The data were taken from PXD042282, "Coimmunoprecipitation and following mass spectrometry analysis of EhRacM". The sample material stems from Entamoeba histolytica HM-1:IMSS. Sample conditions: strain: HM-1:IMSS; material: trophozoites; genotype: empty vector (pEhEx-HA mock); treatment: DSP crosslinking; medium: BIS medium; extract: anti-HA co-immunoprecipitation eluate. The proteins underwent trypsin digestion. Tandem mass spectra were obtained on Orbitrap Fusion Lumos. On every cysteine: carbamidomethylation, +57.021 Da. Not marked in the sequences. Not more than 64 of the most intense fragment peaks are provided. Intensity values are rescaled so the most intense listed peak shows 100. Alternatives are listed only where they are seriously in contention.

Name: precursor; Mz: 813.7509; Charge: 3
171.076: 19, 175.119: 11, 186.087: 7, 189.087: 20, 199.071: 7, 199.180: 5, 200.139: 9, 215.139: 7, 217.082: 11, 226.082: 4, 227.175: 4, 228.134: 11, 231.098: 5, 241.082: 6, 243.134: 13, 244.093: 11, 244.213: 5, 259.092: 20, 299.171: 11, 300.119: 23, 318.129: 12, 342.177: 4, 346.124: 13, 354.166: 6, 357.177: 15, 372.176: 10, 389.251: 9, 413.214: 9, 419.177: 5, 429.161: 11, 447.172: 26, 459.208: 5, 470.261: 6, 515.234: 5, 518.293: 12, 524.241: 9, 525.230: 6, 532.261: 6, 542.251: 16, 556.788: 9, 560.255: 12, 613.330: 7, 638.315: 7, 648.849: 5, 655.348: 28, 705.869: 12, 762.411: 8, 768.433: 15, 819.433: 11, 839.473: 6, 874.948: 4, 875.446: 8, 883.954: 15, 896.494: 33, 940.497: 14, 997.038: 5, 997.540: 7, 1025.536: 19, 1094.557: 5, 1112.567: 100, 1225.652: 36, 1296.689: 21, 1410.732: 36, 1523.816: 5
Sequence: TSEELLENINAISEGALHETLR
Conf.: 99%
Modified residues: none
Molecular formula: C103H171N29O39
Error: +0.8 ppm
Explained intensity: 94%
Bonds covered: 19 of 21
Taxon: Entamoeba histolytica
Precursor neutral mass: 2438.231 Da
Residues the ladder does not order: T1-S2, T20-L21
Peak annotations:
175.119 → y1
389.251 → y3
518.293 → y4
655.348 → y5
768.433 → y6
839.473 → y7
896.494 → y8
1025.536 → y9
1112.567 → y10
556.788 → y10++
1225.652 → y11
613.330 → y11++
1296.689 → y12
648.849 → y12++
1410.732 → y13
705.869 → y13++
1523.816 → y14
762.411 → y14++
819.433 → y15++
883.954 → y16++
940.497 → y17++
997.038 → y18++
189.087 → b2
318.129 → b3
447.172 → b4
560.255 → b5
1094.557 → y10-H2O
874.948 → y16-H2O++
875.446 → y16-NH3++
171.076 → b2-H2O
300.119 → b3-H2O
429.161 → b4-H2O
419.177 → a4
532.261 → a5
186.087 → int(NA)
199.071 → int(SE-H2O)
199.180 → int(LL-CO)
200.139 → int(NI-CO)
215.139 → int(TL)
217.082 → int(SE)
226.082 → int(EN-H2O)
227.175 → int(LL)
228.134 → int(NI)
231.098 → int(ET)
241.082 → int(EE-H2O)
243.134 → int(EL)
244.093 → int(EN)
259.092 → int(EE)
299.171 → int(INA)
342.177 → int(NIN)
346.124 → int(SEE)
354.166 → int(EEL-H2O)
357.177 → int(LEN)
372.176 → int(EEL)
413.214 → int(NINA)
459.208 → int(SEEL)
470.261 → int(LLEN)
997.540 → y18++ isotope